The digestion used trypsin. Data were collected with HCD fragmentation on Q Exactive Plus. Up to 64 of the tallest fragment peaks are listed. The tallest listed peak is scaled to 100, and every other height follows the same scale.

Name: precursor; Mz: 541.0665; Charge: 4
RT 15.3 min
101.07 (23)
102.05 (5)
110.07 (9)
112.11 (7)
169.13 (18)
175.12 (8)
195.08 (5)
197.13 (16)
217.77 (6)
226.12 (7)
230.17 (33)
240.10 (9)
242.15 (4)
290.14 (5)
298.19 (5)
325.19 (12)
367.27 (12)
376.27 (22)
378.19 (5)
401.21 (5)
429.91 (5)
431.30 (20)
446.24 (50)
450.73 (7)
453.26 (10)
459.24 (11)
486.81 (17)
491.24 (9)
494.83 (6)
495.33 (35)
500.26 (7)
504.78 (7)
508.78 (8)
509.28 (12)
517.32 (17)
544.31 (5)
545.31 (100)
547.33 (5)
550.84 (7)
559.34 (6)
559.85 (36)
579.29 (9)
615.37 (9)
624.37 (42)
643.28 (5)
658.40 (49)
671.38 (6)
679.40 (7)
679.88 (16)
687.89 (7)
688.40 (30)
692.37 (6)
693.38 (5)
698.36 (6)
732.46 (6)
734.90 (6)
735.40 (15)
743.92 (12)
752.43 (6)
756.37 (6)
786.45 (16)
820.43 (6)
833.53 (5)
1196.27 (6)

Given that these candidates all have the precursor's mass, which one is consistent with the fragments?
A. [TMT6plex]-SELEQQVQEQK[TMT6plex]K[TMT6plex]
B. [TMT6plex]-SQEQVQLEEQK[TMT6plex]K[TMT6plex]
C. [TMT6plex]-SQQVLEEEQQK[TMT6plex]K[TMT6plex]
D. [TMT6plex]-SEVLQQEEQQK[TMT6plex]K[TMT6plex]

Candidate D, [TMT6plex]-SEVLQQEEQQK[TMT6plex]K[TMT6plex]. Looking at matched b and y ions, we get 5 for A, 3 for B, 6 for C and 12 for D.

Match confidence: very high, 99%
Interpreted peaks:
m/z 376.27: y1
m/z 367.27: y2^2+
m/z 431.30: y3^2+
m/z 495.33: y4^2+
m/z 559.85: y5^2+
m/z 624.37: y6^2+
m/z 688.40: y7^2+
m/z 752.43: y8^2+
m/z 446.24: b2
m/z 545.31: b3
m/z 658.40: b4
m/z 786.45: b5
m/z 486.81: y4-17^2+
m/z 550.84: y5-18^2+
m/z 615.37: y6-18^2+
m/z 679.40: y7-18^2+
m/z 679.88: y7-17^2+
m/z 743.92: y8-17^2+
m/z 517.32: a3
m/z 242.15: int. LQ
m/z 101.07: Q immonium
m/z 102.05: E immonium
m/z 230.17: intact tag